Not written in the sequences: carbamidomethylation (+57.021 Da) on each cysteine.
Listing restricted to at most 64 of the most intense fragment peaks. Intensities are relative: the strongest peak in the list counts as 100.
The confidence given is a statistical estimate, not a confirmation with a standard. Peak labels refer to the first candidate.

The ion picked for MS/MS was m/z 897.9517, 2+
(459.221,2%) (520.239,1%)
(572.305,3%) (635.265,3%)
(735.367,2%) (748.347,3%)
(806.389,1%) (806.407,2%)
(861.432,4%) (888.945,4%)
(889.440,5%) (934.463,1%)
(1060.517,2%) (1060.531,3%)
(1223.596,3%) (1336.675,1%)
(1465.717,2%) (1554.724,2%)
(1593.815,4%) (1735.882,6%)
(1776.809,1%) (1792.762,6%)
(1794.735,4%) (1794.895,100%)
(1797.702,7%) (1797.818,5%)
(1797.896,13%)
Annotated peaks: 459.221: b4, 520.239: y5, 572.305: b5, 635.265: y6, 735.367: b6, 748.347: y7, 806.407: b7, 861.432: y8, 888.945: p-18^2, 889.440: p-17^2, 934.463: b8, 1060.531: y10, 1223.596: y11, 1336.675: y12, 1465.717: y13, 1593.815: y14, 1794.895: p
Interpretation: SNKEIYAQLIDDNSGK [99%]
Elemental formula: C76H123N21O29
Calculated mass: 1793.8796 Da
Matched intensity: 75%
Backbone bonds with an ion: 10 of 15
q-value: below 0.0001
Protein: Large ribosomal subunit protein uL18 (rplR, A0A3M7LGA2)
Position in protein: 34-49
Precursor neutral mass: 1793.889 Da
Residues whose order the peaks leave open: S1-N2, D12-K16

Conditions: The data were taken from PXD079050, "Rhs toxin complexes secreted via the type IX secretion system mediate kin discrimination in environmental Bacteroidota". Sample organism: Chryseobacterium nematophagum. Overnight culture supernatants were filtered and proteins precipitated with TCA, then digested with trypsin by FASP. Peptides were run by nanoLC on a C18 Aurora column coupled to a timsTOF HT in DDA-PASEF mode. Recorded for this sample: material: culture supernatant (secreted proteins); time: overnight culture; extract: TCA precipitation. Protein digestion was performed with trypsin. The spectra were recorded on timsTOF HT.